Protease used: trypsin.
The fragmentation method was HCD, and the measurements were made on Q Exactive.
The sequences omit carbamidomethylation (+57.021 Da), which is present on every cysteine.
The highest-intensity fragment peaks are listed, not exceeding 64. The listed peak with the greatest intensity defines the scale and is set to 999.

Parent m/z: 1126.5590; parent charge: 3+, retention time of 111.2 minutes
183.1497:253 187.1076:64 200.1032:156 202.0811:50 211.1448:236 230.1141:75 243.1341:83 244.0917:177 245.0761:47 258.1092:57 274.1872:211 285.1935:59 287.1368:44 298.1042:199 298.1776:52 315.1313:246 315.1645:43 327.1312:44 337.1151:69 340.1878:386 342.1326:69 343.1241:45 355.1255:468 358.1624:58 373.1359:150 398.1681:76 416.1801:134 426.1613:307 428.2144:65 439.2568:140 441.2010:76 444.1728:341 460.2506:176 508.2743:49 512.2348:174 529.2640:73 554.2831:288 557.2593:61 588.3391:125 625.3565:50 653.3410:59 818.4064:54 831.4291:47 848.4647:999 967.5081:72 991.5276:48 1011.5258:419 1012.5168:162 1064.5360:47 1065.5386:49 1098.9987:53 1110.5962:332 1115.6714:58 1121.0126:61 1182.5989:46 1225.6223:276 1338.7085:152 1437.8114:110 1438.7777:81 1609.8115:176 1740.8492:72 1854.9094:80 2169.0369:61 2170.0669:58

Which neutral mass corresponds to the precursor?
With 1.00728 as the proton mass, (m/z − 1.00728) × 3 = 3376.655 Da.

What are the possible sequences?
EDAGALPIEVDVSNLNMGDVIDVYPYKGEVR [near certain]

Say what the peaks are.
183.1497 [internal-LP-CO], 187.1076 [internal-VS], 200.1032 [internal-AGA], 202.0811 [internal-SN], 211.1448 [internal-LP], 243.1341 [internal-IE], 244.0917 [internal-DAG], 245.0761 [b2+], 274.1872 [y2+], 298.1042 [b3-H2O+], 315.1313 [internal-DAGA], 315.1645 [internal-SNL], 340.1878 [internal-PIE], 355.1255 [b4-H2O+], 373.1359 [b4+], 416.1801 [a5+], 426.1613 [b5-H2O+], 439.2568 [internal-PIEV], 444.1728 [b5+], 460.2506 [y4+], 529.2640 [a6+], 554.2831 [internal-PIEVD], 557.2593 [b6+], 588.3391 [y5+], 831.4291 [y7-NH3+], 848.4647 [y7+], 1011.5258 [y8+], 1110.5962 [y9+], 1225.6223 [y10+], 1338.7085 [y11+], 1609.8115 [y14+], 1740.8492 [y15+], 1854.9094 [y16+], 2169.0369 [y19+]

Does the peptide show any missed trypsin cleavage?
1 altogether: after K27.

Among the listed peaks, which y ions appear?
y2, y4, y5, y7, y8, y9, y10, y11, y14, y15, y16 and y19.

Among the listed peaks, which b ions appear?
b2, b4, b5 and b6.

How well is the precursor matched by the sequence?
Theoretical m/z 1126.5572; mass error +1.6 ppm.